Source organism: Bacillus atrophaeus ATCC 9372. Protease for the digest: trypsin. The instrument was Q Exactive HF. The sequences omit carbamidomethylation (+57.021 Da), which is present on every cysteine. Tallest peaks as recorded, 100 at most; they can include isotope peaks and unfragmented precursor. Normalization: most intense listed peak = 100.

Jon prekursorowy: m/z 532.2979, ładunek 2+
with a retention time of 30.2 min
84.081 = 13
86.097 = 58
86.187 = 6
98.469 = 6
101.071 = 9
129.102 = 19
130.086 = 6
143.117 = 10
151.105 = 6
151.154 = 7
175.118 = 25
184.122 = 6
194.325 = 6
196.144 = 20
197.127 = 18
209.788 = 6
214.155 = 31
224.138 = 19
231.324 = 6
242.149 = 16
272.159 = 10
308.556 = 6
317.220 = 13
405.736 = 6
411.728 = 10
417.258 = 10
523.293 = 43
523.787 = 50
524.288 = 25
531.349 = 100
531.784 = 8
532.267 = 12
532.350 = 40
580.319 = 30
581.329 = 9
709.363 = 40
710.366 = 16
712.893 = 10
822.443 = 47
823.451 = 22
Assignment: QLIEYNKR
Confidence: 99%
Molecular formula: C47H78N14O14
Error: -0.9 ppm
Cleavages seen: 5 of 7
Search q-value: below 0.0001
Protein match: Metal-dependent carboxypeptidase (BATR1942_08895, A0ABN3ZD92)
Residues: 135-142
Taxon: Bacillus atrophaeus
Peak labels:
84.081: imm K-NH3
86.097: imm L/I
101.071: a1
175.118: y1
214.155: a2
224.138: b2-H2O
242.149: b2
411.728: y6 2+
417.258: y3
523.293: parent-H2O 2+
523.787: parent-NH3 2+
524.288: parent-NH3 2+ iso1
580.319: y4
709.363: y5
710.366: y5 iso1
822.443: y6
823.451: y6 iso1